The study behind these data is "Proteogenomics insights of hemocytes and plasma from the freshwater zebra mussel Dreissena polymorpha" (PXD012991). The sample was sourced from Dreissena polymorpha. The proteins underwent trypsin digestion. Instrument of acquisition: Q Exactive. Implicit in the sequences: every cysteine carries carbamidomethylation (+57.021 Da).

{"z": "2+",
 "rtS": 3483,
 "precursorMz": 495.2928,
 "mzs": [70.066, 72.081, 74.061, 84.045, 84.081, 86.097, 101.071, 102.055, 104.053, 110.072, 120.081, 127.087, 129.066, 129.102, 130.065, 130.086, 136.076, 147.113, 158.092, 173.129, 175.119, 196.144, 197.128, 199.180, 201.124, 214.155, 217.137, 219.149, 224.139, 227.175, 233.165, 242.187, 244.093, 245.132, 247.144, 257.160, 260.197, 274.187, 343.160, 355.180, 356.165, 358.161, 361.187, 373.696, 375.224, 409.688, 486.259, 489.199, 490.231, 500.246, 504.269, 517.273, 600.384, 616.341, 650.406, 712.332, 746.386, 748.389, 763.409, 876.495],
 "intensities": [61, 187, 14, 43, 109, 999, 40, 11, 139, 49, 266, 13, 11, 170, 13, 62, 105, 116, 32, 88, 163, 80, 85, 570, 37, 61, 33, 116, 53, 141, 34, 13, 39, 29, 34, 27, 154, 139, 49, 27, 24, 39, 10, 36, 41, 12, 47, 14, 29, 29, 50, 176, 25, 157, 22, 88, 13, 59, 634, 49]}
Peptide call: LIFVNEVR
ID confidence: secure
Mods: none; Monoisotopic mass: 988.5706 Da; Error: +0.5 ppm; Matched intensity: 66%; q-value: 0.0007; Species: Dreissena polymorpha; Order not fixed by the main ion series: N5-E6
Fragment annotation: 72.081 Imm-V, 84.045 Imm-E-H2O, 86.097 Imm-L/I, 102.055 Imm-E, 120.081 Imm-F, 158.092 y1-NH3, 175.119 y1, 199.180 a2, 219.149 internal FV-CO, 227.175 b2, 244.093 internal NE, 247.144 internal FV, 257.160 y2-NH3, 274.187 y2, 343.160 internal VNE, 361.187 internal FVN, 373.696 y6-NH3 2+, 490.231 internal FVNE, 500.246 y4-NH3, 517.273 y4, 616.341 y5, 746.386 y6-NH3, 763.409 y6, 876.495 y7